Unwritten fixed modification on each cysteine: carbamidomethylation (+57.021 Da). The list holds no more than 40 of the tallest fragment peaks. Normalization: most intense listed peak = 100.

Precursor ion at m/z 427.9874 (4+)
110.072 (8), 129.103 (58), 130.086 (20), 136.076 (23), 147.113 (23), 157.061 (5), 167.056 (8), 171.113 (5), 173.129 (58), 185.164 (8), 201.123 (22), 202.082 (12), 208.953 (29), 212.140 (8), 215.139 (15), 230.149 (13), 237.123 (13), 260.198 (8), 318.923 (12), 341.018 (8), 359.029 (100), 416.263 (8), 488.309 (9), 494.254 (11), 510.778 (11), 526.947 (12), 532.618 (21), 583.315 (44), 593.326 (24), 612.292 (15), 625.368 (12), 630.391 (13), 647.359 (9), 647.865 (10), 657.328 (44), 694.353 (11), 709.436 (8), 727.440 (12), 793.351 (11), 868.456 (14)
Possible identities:
1) LSNTKPTVNEHDLLK, probability 0.99
Mods: none
Calculated mass: 1707.9155 Da
Error: +2.9 ppm
Cleavages seen: 9 of 14
Protein: Vacuolar protein sorting-associated protein 4B (VPS4B, O75351)
Order not fixed by the main ion series: N3-T4, P6-V8, N9-E10, D12-L13
Ions assigned:
imm(H) 110.072
y1-H2O 129.103
y1-NH3 130.086
y1 147.113
a2 173.129
b2 201.123
y2 260.198
y4 488.309
y14+++ 532.618
y10++ 583.315
y5 625.368
y11++ 647.359
y11++ iso1 647.865
y7 868.456

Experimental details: Origin (species): Homo sapiens. Ions fragmented via HCD.